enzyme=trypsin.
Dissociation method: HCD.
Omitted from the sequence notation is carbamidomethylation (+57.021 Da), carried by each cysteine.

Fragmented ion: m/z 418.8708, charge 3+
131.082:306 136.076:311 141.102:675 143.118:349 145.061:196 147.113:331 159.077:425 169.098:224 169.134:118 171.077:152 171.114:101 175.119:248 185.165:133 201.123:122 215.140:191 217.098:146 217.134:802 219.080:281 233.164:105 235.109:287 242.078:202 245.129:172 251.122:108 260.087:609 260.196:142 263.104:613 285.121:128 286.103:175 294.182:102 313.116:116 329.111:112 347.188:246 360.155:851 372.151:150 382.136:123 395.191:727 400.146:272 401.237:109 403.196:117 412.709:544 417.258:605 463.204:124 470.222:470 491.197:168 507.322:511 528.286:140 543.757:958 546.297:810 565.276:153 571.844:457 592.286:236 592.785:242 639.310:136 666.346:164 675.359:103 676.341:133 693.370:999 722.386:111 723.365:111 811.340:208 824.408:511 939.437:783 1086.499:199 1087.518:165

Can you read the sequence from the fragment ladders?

Charge 3+ and m/z 418.8708 put the neutral mass of the precursor at 1253.591 Da.

y ions read from the C-terminal end; the starting point is water plus a proton (19.018):
y1 147.113: +128.095 = K
y3 417.258: +270.145 = a mass that would fit N + R
y4 546.297: +129.039 = E
y5 693.370: +147.073 = F
y6 824.408: +131.038 = M
y7 939.437: +115.029 = D
y8 1086.499: +147.062 = F
From the last y ion up to MH+: 168.10 = a mass that would fit A + P

The steps fix (168.10 Da)FDMFE(270.145 Da)K, where a mass stands for residues that they leave open.

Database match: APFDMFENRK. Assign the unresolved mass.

AP accounts for the 168.10 gap (calc. 168.090).
NR accounts for the 270.145 gap (calc. 270.144).
Peptide mass: 1253.586 Da (calculated).

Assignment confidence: high, 99%
Ions assigned: a2 at 141.102, y1 at 147.113, b2 at 169.098, int. PF-CO at 217.134, int. FD-CO at 235.109, int. PF at 245.129, int. FD at 263.104, y5^2 at 347.188, int. PFD at 360.155, y9^3 at 395.191, y6^2 at 412.709, y3 at 417.258, y7^2 at 470.222, int. PFDM at 491.197, y4-H2O at 528.286, y8^2 at 543.757, y4 at 546.297, y9^2 at 592.286, y9^2 M+1 at 592.785, y5-H2O at 675.359, y5-NH3 at 676.341, y5 at 693.370, y6 at 824.408, y7 at 939.437, y8 at 1086.499